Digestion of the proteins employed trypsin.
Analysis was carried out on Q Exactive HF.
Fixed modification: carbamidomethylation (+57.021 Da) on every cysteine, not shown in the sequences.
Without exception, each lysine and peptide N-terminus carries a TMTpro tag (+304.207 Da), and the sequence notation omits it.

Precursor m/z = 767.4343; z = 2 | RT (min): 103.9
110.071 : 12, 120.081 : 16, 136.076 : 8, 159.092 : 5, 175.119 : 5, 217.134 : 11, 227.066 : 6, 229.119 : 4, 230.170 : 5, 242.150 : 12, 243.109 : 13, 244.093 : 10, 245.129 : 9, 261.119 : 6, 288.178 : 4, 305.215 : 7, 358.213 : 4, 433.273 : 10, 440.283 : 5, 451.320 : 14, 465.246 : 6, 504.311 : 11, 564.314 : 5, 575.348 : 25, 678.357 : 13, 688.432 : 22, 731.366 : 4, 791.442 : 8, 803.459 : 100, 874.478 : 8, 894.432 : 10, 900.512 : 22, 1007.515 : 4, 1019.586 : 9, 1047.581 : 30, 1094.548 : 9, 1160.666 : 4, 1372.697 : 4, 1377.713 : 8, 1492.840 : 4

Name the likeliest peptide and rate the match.
QAALDPFILQN
Probability: 99%

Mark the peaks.
120.081 (Imm-F), 217.134 (PF-28 internal), 229.119 (LD internal), 242.150 (LQ internal), 243.109 (y(2)-18), 244.093 (y(2)-17), 245.129 (PF internal), 261.119 (y(2)), 305.215 (tag ion), 358.213 (PFI internal), 433.273 (b(1)), 504.311 (b(2)), 575.348 (b(3)), 688.432 (b(4)), 803.459 (b(5)), 900.512 (b(6)), 1019.586 (a(7)), 1047.581 (b(7)), 1160.666 (b(8))

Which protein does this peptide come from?
Receptor-type tyrosine-protein phosphatase zeta (Ptprz1, Q62656), residues 209 to 219.

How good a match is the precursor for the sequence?
The calculated m/z is 767.4334, so the error is +1.1 ppm.

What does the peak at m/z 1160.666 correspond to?
At m/z 1160.666 the ion is b(8), which denotes the first 8 residues (QAALDPFI), charge 1+.